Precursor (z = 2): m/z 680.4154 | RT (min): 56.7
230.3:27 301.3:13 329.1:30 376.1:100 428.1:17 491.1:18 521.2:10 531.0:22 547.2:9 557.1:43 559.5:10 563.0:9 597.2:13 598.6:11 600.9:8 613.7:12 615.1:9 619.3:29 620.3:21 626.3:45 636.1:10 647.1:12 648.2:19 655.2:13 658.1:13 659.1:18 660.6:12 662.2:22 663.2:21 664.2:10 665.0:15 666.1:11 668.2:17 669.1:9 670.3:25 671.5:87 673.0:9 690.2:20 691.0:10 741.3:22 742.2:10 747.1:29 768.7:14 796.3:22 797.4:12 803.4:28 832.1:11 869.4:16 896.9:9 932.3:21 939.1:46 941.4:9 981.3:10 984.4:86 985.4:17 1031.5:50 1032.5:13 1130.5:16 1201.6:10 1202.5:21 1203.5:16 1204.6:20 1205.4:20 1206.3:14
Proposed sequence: (+229.16)-VVELAQDK(+229.16)
Certainty: 0.99
Explained intensity: 47%
Organism: Homo sapiens
Precursor neutral mass: 1358.816 Da
Stretches of unproven order: none
Ions assigned:
y1	376.1
p-H2O++	671.5
b7	984.4
y7	1031.5
b3	557.1
b1	329.1
y3	619.3
y5	803.4
b4	670.3
b5	741.3
y6	932.3
y4	690.2
y2	491.1
b7 isotope	985.4
b2	428.1
b6	869.4
y7 isotope	1032.5
b5 isotope	742.2

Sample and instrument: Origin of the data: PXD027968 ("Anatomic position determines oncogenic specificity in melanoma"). Sampled organism(s): Homo sapiens. Recorded for this sample: strain: WM3918; material: melanoma cells; genotype: CRKL overexpression; extract: anti-V5 immunoprecipitation; multiplexed groups: V5-tagged CRKL bait (6 replicates) and untagged CRKL control (5 replicates). The protease here was trypsin. Acquisition: CID on Orbitrap Fusion Lumos. Fragment m/z values are accurate only to about 0.5.